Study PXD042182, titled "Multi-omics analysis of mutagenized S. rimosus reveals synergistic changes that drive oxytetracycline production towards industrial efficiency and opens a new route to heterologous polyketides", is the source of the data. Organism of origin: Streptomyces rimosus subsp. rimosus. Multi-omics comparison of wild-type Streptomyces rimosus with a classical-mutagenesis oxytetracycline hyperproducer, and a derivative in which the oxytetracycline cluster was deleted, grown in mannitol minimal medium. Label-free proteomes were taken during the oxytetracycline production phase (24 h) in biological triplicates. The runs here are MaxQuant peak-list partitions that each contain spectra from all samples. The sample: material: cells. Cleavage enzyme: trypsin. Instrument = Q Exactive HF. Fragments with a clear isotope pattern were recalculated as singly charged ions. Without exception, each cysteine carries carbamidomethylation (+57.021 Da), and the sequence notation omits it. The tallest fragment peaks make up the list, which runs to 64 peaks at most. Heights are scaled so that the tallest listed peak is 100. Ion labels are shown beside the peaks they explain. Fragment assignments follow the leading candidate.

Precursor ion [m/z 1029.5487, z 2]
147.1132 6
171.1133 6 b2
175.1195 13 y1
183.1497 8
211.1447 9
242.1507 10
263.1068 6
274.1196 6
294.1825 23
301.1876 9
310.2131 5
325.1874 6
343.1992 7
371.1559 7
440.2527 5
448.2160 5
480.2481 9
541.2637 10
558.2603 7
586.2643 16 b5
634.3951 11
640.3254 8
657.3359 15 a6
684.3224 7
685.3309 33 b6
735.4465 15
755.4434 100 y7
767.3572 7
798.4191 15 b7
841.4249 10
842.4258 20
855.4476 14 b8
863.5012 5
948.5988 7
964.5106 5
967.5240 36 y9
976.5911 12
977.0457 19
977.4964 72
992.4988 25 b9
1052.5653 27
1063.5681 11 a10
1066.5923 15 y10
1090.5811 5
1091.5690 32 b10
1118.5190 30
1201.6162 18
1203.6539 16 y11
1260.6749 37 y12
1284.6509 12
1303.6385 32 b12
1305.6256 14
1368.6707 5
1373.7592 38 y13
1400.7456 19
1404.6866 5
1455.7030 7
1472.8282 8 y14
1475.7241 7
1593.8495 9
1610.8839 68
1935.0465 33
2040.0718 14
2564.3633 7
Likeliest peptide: IGYDHVLGHVPDPAAELVR
Chance of being right: 0.90
Modifications: none | Elemental formula: C93H144N26O27 | Monoisotopic mass: 2057.0694 Da | Precursor error: +6.5 ppm | Matched intensity: 43% | Cleavages seen: 9 of 18 | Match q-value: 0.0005 | Protein match: Beta-lactamase hydrolase-like protein (blh, A0ABY3Z540) | Organism: Streptomyces rimosus | Precursor neutral mass: 2057.083 Da | Residues whose order the peaks leave open: I1-G2, Y3-H5, P11-D12, P13-V18